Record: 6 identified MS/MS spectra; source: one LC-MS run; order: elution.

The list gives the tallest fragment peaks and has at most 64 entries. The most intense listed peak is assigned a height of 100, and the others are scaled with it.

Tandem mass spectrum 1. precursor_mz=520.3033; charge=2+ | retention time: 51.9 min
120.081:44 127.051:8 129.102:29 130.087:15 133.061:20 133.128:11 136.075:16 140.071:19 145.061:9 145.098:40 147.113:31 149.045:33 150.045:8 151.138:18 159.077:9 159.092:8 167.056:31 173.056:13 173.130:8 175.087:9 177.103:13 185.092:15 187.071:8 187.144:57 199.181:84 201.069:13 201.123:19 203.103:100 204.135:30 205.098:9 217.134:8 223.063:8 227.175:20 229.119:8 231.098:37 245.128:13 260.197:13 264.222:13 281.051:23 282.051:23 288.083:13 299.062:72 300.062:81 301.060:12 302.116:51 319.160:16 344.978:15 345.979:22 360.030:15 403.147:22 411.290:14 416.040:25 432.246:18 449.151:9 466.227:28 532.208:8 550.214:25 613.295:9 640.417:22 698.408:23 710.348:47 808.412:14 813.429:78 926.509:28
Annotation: 151.138 (y1 +K[+4.0251]), 264.222 (y2 +I), 411.290 (y3 +F), 698.408 (y6 +SAE), 813.429 (y7 +D), 926.509 (y8 +L), 227.175 (b2 +IL), 133.128 (y1-H2O), 199.181 (a2), 403.147 (internal DSAE), 120.081 (immonium F)
Candidate: ILDSAEFIK[+4.0251]
Match probability: 0.99
Precursor mass error: +2.0 ppm; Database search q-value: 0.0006

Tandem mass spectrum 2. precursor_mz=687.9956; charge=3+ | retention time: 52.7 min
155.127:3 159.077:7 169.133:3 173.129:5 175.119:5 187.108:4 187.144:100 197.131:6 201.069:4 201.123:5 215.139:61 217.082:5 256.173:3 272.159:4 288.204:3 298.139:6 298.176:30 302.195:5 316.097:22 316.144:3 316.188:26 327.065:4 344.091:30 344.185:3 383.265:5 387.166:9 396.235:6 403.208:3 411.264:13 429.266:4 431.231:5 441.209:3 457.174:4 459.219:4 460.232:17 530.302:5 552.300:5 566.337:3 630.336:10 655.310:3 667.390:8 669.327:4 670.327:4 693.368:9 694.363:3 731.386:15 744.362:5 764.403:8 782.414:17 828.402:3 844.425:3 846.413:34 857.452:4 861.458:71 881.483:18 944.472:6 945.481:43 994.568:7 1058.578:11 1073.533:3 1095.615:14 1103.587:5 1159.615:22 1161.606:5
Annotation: 175.119 (y1 +R), 288.204 (y2 +L), 530.302 (y4 +QN), 693.368 (y5 +Y), 764.403 (y6 +A), 861.458 (y7 +P), 431.231 (y7²⁺), 1103.587 (y8 +K[+114.0429]), 552.300 (y8²⁺), 344.091 (b2 +DC[+125.0477]), 457.174 (b3 +L), 844.425 (y7-NH3), 316.097 (a2), 441.209 (internal DTK[+114.0429]-H2O), 459.219 (internal DTK[+114.0429])
Candidate: DC[+125.0477]LADVDTK[+114.0429]PAYQNLR isolated at M+1
Match probability: 0.90

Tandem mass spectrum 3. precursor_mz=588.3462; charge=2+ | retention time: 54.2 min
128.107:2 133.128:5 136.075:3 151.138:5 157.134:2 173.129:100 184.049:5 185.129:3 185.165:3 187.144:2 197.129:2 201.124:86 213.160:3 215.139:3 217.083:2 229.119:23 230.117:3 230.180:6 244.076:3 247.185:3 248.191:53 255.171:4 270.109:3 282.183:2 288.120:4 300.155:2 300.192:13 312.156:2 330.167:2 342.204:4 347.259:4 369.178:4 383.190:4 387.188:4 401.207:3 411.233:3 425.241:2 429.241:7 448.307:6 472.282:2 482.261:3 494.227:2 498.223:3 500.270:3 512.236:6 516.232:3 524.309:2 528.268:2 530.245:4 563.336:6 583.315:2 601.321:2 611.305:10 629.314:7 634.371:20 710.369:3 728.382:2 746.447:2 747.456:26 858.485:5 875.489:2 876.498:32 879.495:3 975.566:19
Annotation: 151.138 (y1 +K[+4.0251]), 248.191 (y2 +P), 347.259 (y3 +V), 448.307 (y4 +T), 563.336 (y5 +D), 634.371 (y6 +A), 747.456 (y7 +I), 876.498 (y8 +E), 975.566 (y9 +V), 201.124 (b2 +SL), 300.192 (b3 +V), 728.382 (b7), 133.128 (y1-H2O), 230.180 (y2-H2O), 858.485 (y8-H2O), 282.183 (b3-H2O), 524.309 (b5-H2O), 710.369 (b7-H2O), 173.129 (a2), 157.134 (internal IA-CO), 185.129 (internal IA), 185.165 (internal LV-CO), 197.129 (internal VP), 213.160 (internal LV), 217.083 (internal DT), 229.119 (internal VE), 270.109 (internal ADT-H2O), 288.120 (internal ADT), 300.155 (internal IAD), 342.204 (internal LVE), 387.188 (internal ADTV), 401.207 (internal IADT)
Candidate: SLVEIADTVPK[+4.0251]
Match probability: 0.99
Precursor mass error: +2.7 ppm; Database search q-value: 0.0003

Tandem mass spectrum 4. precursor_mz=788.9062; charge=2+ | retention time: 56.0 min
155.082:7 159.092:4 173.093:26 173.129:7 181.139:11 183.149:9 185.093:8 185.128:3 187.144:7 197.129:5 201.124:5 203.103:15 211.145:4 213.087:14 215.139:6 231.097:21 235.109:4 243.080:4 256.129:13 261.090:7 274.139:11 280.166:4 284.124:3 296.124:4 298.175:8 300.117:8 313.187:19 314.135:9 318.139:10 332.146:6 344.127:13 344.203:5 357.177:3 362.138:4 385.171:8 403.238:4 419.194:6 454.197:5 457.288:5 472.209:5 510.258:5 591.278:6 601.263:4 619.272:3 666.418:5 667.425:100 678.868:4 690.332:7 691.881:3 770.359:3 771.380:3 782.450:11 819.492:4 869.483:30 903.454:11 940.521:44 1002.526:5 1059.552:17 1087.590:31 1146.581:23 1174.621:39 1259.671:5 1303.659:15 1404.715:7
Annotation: 185.128 (y1 +R[+10.0083]), 313.187 (y2 +Q), 591.278 (y4 +YD), 690.332 (y5 +V), 903.454 (y7 +NV), 1002.526 (y8 +V), 1059.552 (y9 +G), 1146.581 (y10 +S), 1259.671 (y11 +L), 678.868 (y12²⁺ +P), 318.139 (b3 +YGP), 771.380 (b8-NH3)
Candidate: YGPLSGVNVVYDQR[+10.0083]
Match probability: 0.99
Precursor mass error: +3.7 ppm; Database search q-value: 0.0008

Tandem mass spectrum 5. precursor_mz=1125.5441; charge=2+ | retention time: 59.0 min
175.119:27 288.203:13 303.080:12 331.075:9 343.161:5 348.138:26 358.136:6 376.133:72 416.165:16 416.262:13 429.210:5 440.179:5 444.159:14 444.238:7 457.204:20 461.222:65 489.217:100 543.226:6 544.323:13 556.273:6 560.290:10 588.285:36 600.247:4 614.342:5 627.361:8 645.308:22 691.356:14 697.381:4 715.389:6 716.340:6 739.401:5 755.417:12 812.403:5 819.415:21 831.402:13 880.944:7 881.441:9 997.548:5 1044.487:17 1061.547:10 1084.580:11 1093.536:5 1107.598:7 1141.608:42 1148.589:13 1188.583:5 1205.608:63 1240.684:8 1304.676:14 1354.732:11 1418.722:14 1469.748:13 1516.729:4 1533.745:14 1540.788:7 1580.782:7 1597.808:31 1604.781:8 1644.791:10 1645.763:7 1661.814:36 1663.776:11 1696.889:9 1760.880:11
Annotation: 175.119 (y1 +R), 288.203 (y2 +I), 416.262 (y3 +Q), 544.323 (y4 +Q), 691.356 (y5 +M[+15.9949]), 819.415 (y6 +Q), 1061.547 (y7 +K[+114.0429]), 1148.589 (y8 +S), 1205.608 (y9 +G), 1304.676 (y10 +V), 1418.722 (y11 +N), 1533.745 (y12 +D), 1604.781 (y13 +A), 1661.814 (y14 +G), 831.402 (y14²⁺), 1760.880 (y15 +V), 880.944 (y15²⁺), 376.133 (b2 +C[+125.0477]F), 489.217 (b3 +I), 588.285 (b4 +V), 645.308 (b5 +G), 716.340 (b6 +A), 1044.487 (b9 +DNV), 627.361 (y5-CH4SO), 755.417 (y6-CH4SO), 1084.580 (y8-CH4SO), 1141.608 (y9-CH4SO), 1188.583 (y9-NH3), 1240.684 (y10-CH4SO), 1469.748 (y12-CH4SO), 1516.729 (y12-NH3), 1540.788 (y13-CH4SO), 1597.808 (y14-CH4SO), 1644.791 (y14-NH3), 348.138 (a2), 461.222 (a3), 560.290 (a4), 343.161 (internal VGAD), 358.136 (internal GADN), 881.441 (y15²⁺ 13C)
Candidate: C[+125.0477]FIVGADNVGSK[+114.0429]QM[+15.9949]QQIR isolated at M+1
Match probability: 0.90

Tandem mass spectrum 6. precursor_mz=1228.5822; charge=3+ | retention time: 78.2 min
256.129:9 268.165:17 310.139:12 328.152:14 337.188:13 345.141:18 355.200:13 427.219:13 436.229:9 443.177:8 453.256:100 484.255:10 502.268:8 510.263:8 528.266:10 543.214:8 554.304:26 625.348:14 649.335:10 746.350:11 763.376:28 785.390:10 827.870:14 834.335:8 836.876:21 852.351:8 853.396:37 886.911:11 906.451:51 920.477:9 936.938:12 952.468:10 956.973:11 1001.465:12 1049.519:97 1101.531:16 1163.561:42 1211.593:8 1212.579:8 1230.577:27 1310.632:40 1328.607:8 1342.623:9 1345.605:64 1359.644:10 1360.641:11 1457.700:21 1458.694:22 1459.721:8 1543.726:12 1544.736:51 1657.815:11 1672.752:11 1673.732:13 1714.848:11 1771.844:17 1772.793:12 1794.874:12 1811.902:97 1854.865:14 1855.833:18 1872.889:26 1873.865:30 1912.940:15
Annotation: 453.256 (y4), 554.304 (y5 +T), 625.348 (y6 +A), 853.396 (y7 +C[+125.0477]), 952.468 (y8 +V), 1049.519 (y9 +P), 1163.561 (y10 +N), 1310.632 (y11 +F), 1457.700 (y12 +F), 1544.736 (y13 +S), 1657.815 (y14 +L), 1714.848 (y15 +G), 1811.902 (y16 +P), 906.451 (y16²⁺), 1912.940 (y17 +T), 956.973 (y17²⁺), 345.141 (b3 +TQD), 1101.531 (b10), 1230.577 (b11 +E), 1345.605 (b12 +D), 1672.752 (b15 +PTE), 836.876 (b15²⁺), 936.938 (b17²⁺ +VT), 436.229 (y4-NH3), 1794.874 (y16-NH3), 834.335 (b8-H2O), 1212.579 (b11-H2O), 827.870 (b15-H2O²⁺), 1854.865 (b17-H2O), 1855.833 (b17-NH3), 256.129 (internal TPG), 268.165 (internal PGL), 310.139 (internal PTE-H2O), 328.152 (internal PTE), 355.200 (internal VTPG), 427.219 (internal PTEV), 443.177 (internal EDPT), 502.268 (internal PGLSF), 528.266 (internal PTEVT), 649.335 (internal PGLSFF), 1458.694 (y12 13C)
Candidate: TQDSEGSFK[+8.0142]LEDPTEVTPGLSFFNPVC[+125.0477]ATPNSK[+8.0142]
Match probability: 0.90

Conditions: Sampled organism(s): Homo sapiens. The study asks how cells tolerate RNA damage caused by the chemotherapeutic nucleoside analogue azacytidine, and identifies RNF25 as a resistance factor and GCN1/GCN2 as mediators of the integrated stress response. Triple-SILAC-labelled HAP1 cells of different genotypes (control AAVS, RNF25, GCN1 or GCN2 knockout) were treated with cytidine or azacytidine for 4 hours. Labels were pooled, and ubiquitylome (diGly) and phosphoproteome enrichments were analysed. Sample conditions: strain: HAP1; material: cells; dose: 5 µM; time: 4 hours; extract: diGly (ubiquitin remnant) peptide enrichment. The protease here was trypsin. Instrument: Q Exactive Plus; fragmentation: HCD.